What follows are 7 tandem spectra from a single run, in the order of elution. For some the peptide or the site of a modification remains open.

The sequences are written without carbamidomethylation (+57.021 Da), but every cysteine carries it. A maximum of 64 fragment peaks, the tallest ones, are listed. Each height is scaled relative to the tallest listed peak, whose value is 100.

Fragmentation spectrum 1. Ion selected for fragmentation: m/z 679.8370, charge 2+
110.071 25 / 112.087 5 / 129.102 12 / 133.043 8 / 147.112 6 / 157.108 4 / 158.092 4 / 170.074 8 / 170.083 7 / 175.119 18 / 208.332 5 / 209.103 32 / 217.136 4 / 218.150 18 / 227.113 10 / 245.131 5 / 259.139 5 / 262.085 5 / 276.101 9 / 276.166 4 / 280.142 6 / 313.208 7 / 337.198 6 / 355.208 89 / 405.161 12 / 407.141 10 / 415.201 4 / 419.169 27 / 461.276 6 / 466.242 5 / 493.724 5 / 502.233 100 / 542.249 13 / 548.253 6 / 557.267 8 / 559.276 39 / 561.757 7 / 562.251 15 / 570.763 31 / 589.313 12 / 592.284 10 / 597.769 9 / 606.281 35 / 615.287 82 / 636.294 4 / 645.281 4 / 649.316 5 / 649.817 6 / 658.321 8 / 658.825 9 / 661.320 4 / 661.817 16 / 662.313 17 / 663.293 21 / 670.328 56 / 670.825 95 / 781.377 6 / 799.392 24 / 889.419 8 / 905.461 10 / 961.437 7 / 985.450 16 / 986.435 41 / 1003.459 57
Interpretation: RRMDEISDHAK at M+1 [0.99]
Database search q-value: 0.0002
Peak assignments:
110.071 25 immonium H / 112.087 5 immonium R-NH3 / 129.102 12 y1-H2O / 133.043 8 ? / 147.112 6 y1 / 157.108 4 ? / 158.092 4 ? / 170.074 8 ? / 170.083 7 ? / 175.119 18 ? / 208.332 5 ? / 209.103 32 int(HA) / 217.136 4 ? / 218.150 18 y2 / 227.113 10 ? / 245.131 5 ? / 259.139 5 ? / 262.085 5 ? / 276.101 9 ? / 276.166 4 ? / 280.142 6 ? / 313.208 7 b2 / 337.198 6 y3-H2O / 355.208 89 y3 / 405.161 12 ? / 407.141 10 ? / 415.201 4 ? / 419.169 27 ? / 461.276 6 ? / 466.242 5 ? / 493.724 5 b8-NH3(2+) / 502.233 100 b8(2+) / 542.249 13 b4-NH3 / 548.253 6 ? / 557.267 8 y5 / 559.276 39 b4 / 561.757 7 b9-H2O(2+) / 562.251 15 b9-NH3(2+) / 570.763 31 b9(2+) / 589.313 12 ? / 592.284 10 y10-H2O(2+) / 597.769 9 b10-NH3(2+) / 606.281 35 b10(2+) / 615.287 82 ? / 636.294 4 ? / 645.281 4 ? / 649.316 5 ? / 649.817 6 ? / 658.321 8 ? / 658.825 9 ? / 661.320 4 ? / 661.817 16 ? / 662.313 17 ? / 663.293 21 ? / 670.328 56 precursor-H2O(2+) / 670.825 95 precursor-NH3(2+) / 781.377 6 y7-H2O / 799.392 24 y7 / 889.419 8 ? / 905.461 10 ? / 961.437 7 ? / 985.450 16 b8-H2O / 986.435 41 b8-NH3 / 1003.459 57 b8

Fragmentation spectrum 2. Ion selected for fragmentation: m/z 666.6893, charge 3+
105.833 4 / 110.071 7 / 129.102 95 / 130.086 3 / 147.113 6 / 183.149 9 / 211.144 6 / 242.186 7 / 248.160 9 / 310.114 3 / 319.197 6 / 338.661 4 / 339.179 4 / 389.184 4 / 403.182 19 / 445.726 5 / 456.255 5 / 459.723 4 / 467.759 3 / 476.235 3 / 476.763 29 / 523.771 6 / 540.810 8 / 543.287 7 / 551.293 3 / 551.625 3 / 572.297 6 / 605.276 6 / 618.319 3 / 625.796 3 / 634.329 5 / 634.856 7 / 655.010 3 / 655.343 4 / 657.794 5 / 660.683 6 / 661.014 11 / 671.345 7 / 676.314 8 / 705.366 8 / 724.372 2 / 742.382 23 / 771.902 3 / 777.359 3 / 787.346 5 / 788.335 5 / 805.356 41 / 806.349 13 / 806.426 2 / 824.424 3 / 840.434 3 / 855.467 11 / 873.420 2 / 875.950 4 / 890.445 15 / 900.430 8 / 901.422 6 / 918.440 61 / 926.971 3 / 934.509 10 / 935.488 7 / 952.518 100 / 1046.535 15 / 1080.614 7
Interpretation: KGH[Oxidation]HEAEIKPLAQSHATK [0.40]; or KGH[Oxidation]HEAELKPLAQSHATK [0.30]; or KGHH[Oxidation]EAEIKPLAQSHATK [0.05]; or another sequence or form [0.25]
Peak assignments, assuming the first:
105.833 4 ? / 110.071 7 immonium H / 129.102 95 y1-H2O / 130.086 3 y1-NH3 / 147.113 6 y1 / 183.149 9 int(PL-CO) / 211.144 6 int(PL) / 242.186 7 int(IK) / 248.160 9 y2 / 310.114 3 ? / 319.197 6 y3 / 338.661 4 b6(2+) / 339.179 4 b3 / 389.184 4 ? / 403.182 19 b7(2+) / 445.726 5 ? / 456.255 5 y4 / 459.723 4 b8(2+) / 467.759 3 y9-H2O(2+) / 476.235 3 b4 / 476.763 29 y9(2+) / 523.771 6 b9(2+) / 540.810 8 y10(2+) / 543.287 7 y5 / 551.293 3 ? / 551.625 3 ? / 572.297 6 b10(2+) / 605.276 6 b5 / 618.319 3 ? / 625.796 3 ? / 634.329 5 int(PLAQSH) / 634.856 7 ? / 655.010 3 ? / 655.343 4 ? / 657.794 5 ? / 660.683 6 precursor-H2O(3+) / 661.014 11 precursor-NH3(3+) / 671.345 7 y6 / 676.314 8 b6 / 705.366 8 ? / 724.372 2 y7-H2O / 742.382 23 y7 / 771.902 3 b14(2+) / 777.359 3 a7 / 787.346 5 b7-H2O / 788.335 5 b7-NH3 / 805.356 41 b7 / 806.349 13 ? / 806.426 2 ? / 824.424 3 ? / 840.434 3 b15(2+) / 855.467 11 y8 / 873.420 2 ? / 875.950 4 b16(2+) / 890.445 15 a8 / 900.430 8 b8-H2O / 901.422 6 b8-NH3 / 918.440 61 b8 / 926.971 3 y17-NH3(2+) / 934.509 10 y9-H2O / 935.488 7 y17(2+) / 952.518 100 y9 / 1046.535 15 b9 / 1080.614 7 y10

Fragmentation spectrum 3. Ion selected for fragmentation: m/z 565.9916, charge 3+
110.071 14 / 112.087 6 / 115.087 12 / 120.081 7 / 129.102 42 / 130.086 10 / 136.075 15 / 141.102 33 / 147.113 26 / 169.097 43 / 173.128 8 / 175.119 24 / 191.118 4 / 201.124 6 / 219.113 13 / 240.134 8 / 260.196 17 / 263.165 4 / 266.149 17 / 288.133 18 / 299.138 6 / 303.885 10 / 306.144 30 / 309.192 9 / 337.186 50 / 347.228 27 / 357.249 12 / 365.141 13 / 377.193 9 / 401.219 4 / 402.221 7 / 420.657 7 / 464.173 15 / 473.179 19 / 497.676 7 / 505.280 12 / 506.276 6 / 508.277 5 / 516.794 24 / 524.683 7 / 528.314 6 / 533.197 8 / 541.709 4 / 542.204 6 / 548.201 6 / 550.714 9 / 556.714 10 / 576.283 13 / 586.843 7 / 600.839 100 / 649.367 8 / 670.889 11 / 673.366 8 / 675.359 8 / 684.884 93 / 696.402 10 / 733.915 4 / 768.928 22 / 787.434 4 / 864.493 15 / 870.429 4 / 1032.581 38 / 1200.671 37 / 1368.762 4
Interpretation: VTISVDKSKNQFSLK at M+2 [0.70]; or another sequence or form [0.30]
Peak assignments:
110.071 14 ? / 112.087 6 ? / 115.087 12 ? / 120.081 7 immonium F / 129.102 42 y1-H2O / 130.086 10 y1-NH3 / 136.075 15 ? / 141.102 33 ? / 147.113 26 y1 / 169.097 43 ? / 173.128 8 a2 / 175.119 24 ? / 191.118 4 ? / 201.124 6 b2 / 219.113 13 ? / 240.134 8 ? / 260.196 17 y2 / 263.165 4 ? / 266.149 17 ? / 288.133 18 ? / 299.138 6 ? / 303.885 10 ? / 306.144 30 ? / 309.192 9 ? / 337.186 50 ? / 347.228 27 y3 / 357.249 12 ? / 365.141 13 ? / 377.193 9 ? / 401.219 4 ? / 402.221 7 ? / 420.657 7 ? / 464.173 15 ? / 473.179 19 ? / 497.676 7 ? / 505.280 12 ? / 506.276 6 ? / 508.277 5 ? / 516.794 24 ? / 524.683 7 ? / 528.314 6 ? / 533.197 8 ? / 541.709 4 ? / 542.204 6 ? / 548.201 6 ? / 550.714 9 ? / 556.714 10 ? / 576.283 13 ? / 586.843 7 ? / 600.839 100 ? / 649.367 8 ? / 670.889 11 ? / 673.366 8 ? / 675.359 8 ? / 684.884 93 ? / 696.402 10 ? / 733.915 4 ? / 768.928 22 ? / 787.434 4 ? / 864.493 15 y7 / 870.429 4 ? / 1032.581 38 ? / 1200.671 37 ? / 1368.762 4 ?

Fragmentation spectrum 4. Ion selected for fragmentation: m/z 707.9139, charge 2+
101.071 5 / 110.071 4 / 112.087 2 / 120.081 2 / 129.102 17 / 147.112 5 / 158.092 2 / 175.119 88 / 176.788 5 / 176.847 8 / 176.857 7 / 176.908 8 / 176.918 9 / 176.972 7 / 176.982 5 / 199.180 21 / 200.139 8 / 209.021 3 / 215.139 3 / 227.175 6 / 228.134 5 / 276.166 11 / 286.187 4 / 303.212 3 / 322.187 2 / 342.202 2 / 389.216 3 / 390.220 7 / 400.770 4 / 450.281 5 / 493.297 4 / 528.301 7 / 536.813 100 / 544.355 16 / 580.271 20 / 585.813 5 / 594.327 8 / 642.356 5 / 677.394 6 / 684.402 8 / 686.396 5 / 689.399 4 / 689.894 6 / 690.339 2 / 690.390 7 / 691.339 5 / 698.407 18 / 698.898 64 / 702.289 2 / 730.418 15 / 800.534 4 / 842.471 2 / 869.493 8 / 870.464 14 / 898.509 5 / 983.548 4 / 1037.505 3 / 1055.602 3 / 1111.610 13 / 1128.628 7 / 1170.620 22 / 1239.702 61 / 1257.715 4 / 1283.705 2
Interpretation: IIDSVRGELQKR at M+1 [0.99]
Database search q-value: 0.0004
Peak assignments:
101.071 5 immonium Q / 110.071 4 ? / 112.087 2 immonium R-NH3 / 120.081 2 ? / 129.102 17 ? / 147.112 5 ? / 158.092 2 y1-NH3 / 175.119 88 y1 / 176.788 5 ? / 176.847 8 ? / 176.857 7 ? / 176.908 8 ? / 176.918 9 ? / 176.972 7 ? / 176.982 5 ? / 199.180 21 a2 / 200.139 8 ? / 209.021 3 ? / 215.139 3 ? / 227.175 6 b2 / 228.134 5 ? / 276.166 11 ? / 286.187 4 y2-NH3 / 303.212 3 y2 / 322.187 2 ? / 342.202 2 b3 / 389.216 3 ? / 390.220 7 ? / 400.770 4 ? / 450.281 5 ? / 493.297 4 y8(2+) / 528.301 7 b5 / 536.813 100 y9(2+) / 544.355 16 y4 / 580.271 20 ? / 585.813 5 y10-NH3(2+) / 594.327 8 y10(2+) / 642.356 5 y11-NH3(2+) / 677.394 6 ? / 684.402 8 b6 / 686.396 5 ? / 689.399 4 ? / 689.894 6 ? / 690.339 2 ? / 690.390 7 ? / 691.339 5 ? / 698.407 18 precursor-H2O(2+) / 698.898 64 precursor-NH3(2+) / 702.289 2 ? / 730.418 15 y6 / 800.534 4 ? / 842.471 2 a8 / 869.493 8 y7-NH3 / 870.464 14 b8 / 898.509 5 ? / 983.548 4 b9 / 1037.505 3 ? / 1055.602 3 y9-NH3 / 1111.610 13 b10 / 1128.628 7 ? / 1170.620 22 y10-NH3 / 1239.702 61 b11 / 1257.715 4 ? / 1283.705 2 y11-NH3

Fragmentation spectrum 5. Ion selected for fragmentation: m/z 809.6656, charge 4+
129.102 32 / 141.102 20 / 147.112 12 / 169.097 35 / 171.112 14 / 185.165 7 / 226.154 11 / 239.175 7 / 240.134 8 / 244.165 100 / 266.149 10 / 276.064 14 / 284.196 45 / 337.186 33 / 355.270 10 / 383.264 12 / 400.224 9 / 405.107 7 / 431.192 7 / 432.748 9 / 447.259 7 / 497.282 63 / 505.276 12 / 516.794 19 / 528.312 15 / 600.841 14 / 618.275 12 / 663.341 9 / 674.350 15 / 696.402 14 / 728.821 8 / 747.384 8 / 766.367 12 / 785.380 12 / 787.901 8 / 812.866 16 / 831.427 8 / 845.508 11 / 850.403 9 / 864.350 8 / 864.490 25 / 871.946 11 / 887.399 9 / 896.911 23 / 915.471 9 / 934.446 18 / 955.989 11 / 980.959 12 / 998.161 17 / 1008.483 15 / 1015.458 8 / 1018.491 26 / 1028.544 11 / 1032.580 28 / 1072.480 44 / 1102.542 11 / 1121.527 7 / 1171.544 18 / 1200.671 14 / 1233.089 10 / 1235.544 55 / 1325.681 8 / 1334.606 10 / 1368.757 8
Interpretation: no reliable match

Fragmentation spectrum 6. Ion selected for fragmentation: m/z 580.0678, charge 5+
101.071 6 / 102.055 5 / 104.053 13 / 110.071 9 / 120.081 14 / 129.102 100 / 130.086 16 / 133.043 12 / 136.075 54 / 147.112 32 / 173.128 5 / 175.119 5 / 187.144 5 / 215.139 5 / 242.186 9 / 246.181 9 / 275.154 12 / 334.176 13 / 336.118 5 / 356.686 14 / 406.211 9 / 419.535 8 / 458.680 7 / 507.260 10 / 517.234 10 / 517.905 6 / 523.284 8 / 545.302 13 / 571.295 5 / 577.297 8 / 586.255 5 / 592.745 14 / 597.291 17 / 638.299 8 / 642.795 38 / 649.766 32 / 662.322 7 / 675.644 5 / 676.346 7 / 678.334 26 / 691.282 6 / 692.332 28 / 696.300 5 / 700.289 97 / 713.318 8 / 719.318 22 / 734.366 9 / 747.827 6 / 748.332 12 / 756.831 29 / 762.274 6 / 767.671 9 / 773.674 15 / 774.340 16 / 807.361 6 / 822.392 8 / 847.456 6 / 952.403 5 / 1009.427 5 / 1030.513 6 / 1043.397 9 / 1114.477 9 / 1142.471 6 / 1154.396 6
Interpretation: LKDGYYMRPCVLTNCRDDMTCVK at M+1 [0.99]
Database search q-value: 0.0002
Peak assignments:
101.071 6 ? / 102.055 5 ? / 104.053 13 immonium M / 110.071 9 ? / 120.081 14 ? / 129.102 100 y1-H2O / 130.086 16 y1-NH3 / 133.043 12 immonium C(cam) / 136.075 54 immonium Y / 147.112 32 y1 / 173.128 5 ? / 175.119 5 ? / 187.144 5 int(LT-CO) / 215.139 5 int(LT) / 242.186 9 b2 / 246.181 9 y2 / 275.154 12 ? / 334.176 13 ? / 336.118 5 int(DGY) / 356.686 14 ? / 406.211 9 y3 / 419.535 8 ? / 458.680 7 ? / 507.260 10 y4 / 517.234 10 ? / 517.905 6 ? / 523.284 8 ? / 545.302 13 ? / 571.295 5 ? / 577.297 8 b5 / 586.255 5 ? / 592.745 14 y9(2+) / 597.291 17 ? / 638.299 8 y5 / 642.795 38 b10(2+) / 649.766 32 y10(2+) / 662.322 7 ? / 675.644 5 y16(3+) / 676.346 7 ? / 678.334 26 ? / 691.282 6 y11-H2O(2+) / 692.332 28 b11(2+) / 696.300 5 ? / 700.289 97 y11(2+) / 713.318 8 ? / 719.318 22 y17(3+) / 734.366 9 ? / 747.827 6 y12-H2O(2+) / 748.332 12 y12-H2O(2+) 13C / 756.831 29 y12(2+) / 762.274 6 ? / 767.671 9 ? / 773.674 15 y18(3+) / 774.340 16 ? / 807.361 6 ? / 822.392 8 ? / 847.456 6 ? / 952.403 5 ? / 1009.427 5 ? / 1030.513 6 ? / 1043.397 9 ? / 1114.477 9 ? / 1142.471 6 ? / 1154.396 6 ?

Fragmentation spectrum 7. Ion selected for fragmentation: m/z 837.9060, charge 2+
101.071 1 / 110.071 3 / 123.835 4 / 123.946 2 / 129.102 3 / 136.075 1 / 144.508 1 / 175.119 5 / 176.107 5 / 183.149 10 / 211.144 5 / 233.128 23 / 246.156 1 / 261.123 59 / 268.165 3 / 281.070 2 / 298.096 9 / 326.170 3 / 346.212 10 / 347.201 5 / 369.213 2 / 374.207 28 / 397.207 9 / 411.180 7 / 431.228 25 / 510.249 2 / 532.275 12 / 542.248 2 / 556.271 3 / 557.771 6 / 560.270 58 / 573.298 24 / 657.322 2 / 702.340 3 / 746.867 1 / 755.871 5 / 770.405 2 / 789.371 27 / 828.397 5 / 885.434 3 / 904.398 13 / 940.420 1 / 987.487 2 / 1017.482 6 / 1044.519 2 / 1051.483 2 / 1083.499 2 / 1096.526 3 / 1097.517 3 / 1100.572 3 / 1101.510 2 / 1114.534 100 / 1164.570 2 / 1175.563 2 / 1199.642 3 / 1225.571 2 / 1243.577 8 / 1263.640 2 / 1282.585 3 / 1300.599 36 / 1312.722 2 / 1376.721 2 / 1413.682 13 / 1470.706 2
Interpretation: unknown

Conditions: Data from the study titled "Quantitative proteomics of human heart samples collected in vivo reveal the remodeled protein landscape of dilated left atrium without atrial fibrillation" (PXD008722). The sample analysed here came from Homo sapiens. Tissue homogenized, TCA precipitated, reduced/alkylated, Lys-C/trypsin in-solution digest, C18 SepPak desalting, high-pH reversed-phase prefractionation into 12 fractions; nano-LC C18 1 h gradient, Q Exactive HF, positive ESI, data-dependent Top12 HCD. Proteolysis: trypsin. The spectra were recorded with HCD fragmentation.